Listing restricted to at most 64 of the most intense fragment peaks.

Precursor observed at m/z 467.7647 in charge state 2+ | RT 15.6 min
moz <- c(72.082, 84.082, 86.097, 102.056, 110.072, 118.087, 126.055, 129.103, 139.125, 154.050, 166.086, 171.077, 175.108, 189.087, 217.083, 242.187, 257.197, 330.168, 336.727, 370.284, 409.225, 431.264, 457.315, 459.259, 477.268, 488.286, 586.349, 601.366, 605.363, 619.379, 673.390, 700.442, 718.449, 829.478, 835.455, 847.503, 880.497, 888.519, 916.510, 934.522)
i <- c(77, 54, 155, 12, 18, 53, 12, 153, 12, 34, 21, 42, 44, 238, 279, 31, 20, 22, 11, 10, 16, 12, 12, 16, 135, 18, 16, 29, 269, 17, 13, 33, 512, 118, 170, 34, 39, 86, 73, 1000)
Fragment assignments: y1 118.09 | y2 175.11 | y5 477.27 | y6 605.36 | y7 718.45 | b2 217.08 | b3 330.17 | b6 673.39 | b8 2+ 409.23 | y7-H2O 700.44 | y8-H2O 829.48 | a2 189.09 | p 934.52 | int. IK 242.19 | int. KK 257.20 | int. IKK 370.28 | int. KKSS 431.26 | int. IKKS 457.32 | imm. V 72.08 | imm. K-NH3 84.08 | imm. L/I 86.10 | imm. E 102.06
Leading candidate: SEIKKSSGV
Confidence: very high, 99%
Other possibilities: none
Mods: none | Molecular formula: C39H71N11O15 | Calculated mass: 933.5131 Da | Bonds covered: 6 of 8 | Taxon: Homo sapiens | Residues the ladder does not order: S1-E2, K5-S6

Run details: Derived from Homo sapiens. Digestion enzyme: none used. Instrument: orbitrap.